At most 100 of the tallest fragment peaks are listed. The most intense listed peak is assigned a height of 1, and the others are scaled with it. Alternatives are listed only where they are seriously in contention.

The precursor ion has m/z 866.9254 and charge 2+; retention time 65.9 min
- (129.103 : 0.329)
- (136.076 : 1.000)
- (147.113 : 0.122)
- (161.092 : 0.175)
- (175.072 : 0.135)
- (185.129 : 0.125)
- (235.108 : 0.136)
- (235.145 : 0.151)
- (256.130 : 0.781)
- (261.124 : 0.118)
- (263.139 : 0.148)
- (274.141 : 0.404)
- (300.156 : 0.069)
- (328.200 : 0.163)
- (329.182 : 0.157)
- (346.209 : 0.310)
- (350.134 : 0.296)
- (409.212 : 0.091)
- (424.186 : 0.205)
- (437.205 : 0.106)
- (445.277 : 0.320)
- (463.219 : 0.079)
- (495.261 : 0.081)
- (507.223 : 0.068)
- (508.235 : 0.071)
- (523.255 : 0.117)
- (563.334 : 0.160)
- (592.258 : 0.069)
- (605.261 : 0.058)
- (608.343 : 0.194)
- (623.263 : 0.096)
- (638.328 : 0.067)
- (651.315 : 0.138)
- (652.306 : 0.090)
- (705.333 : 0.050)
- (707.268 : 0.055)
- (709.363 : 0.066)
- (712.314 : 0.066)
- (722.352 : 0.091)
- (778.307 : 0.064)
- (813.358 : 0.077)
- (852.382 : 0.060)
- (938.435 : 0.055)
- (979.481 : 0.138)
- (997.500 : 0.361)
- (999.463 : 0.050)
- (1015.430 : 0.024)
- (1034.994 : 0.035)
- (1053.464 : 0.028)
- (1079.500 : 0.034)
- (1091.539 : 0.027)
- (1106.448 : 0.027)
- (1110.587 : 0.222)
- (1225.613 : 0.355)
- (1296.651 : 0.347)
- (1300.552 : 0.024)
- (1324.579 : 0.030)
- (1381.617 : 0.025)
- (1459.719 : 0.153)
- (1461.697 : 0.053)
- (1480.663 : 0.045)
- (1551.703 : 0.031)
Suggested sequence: SSVYADLEPYYVQAK (prob. 0.99)
Modifications: none
Formula: C80H117N17O26
Calculated monoisotopic mass: 1731.8356 Da
Matched intensity: 79%
Protein: Tudor staphylococcal nuclease (PF3D7_1136300, Q8II01)
Location: 117-131
Species: Plasmodium falciparum
Precursor neutral mass: 1731.836 Da
Stretches of unproven order: E8-Y10, Q13-A14
Annotated peaks:
immonium Y	136.076
b3-H2O	256.130
b3	274.141
y8	997.500
y10	1225.613
y11	1296.651
y1-H2O	129.103
y4	445.277
y3	346.209
YAD internal	350.134
y9	1110.587
PYY internal	424.186
y5	608.343
y3-H2O	328.200
y3-NH3	329.182
y12	1459.719
VY-CO internal	235.145
VY internal	263.139
PYYVQ internal	651.315
YA internal	235.108
b2	175.072
y1	147.113
PY internal	261.124
PYYV internal	523.255
b4	437.205
b6	623.263
a4	409.212
PYYVQA internal	722.352
YADL internal	463.219
ADL internal	300.156
b6-H2O	605.261

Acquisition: The sample was sourced from Plasmodium falciparum 3D7. Sample details: strain: 3D7. Proteolysis was carried out with trypsin. Instrument: Q Exactive HF-X (fragmentation by HCD).